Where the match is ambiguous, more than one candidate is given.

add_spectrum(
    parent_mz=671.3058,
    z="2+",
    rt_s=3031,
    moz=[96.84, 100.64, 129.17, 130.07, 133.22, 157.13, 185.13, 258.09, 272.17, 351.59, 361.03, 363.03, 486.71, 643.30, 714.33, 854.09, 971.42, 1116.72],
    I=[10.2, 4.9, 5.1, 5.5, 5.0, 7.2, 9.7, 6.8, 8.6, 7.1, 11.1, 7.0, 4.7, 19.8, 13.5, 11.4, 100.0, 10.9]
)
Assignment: ALADPC(+57.02)APC(+57.02)NPR, strong
Molecular formula: C54H88N18O18S2 | Theoretical neutral mass: 1340.5965 Da | Explained intensity: 67% | Bonds covered: 5 of 11 | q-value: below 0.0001 | Residues whose order the peaks leave open: A1-L2, A3-D4, P5-C6, P8-N10, P11-R12
Peak identities: y8 971.42 | y5 643.30 | y6 714.33 | b2 185.13 | y2 272.17 | a2 157.13 | internal-PC(+57.02) 258.09

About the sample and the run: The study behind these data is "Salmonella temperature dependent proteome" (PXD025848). This sample is of Salmonella enterica subsp. enterica serovar Typhimurium str. 14028S origin. Digestion protease: trypsin. Tandem mass spectra were obtained on Q Exactive.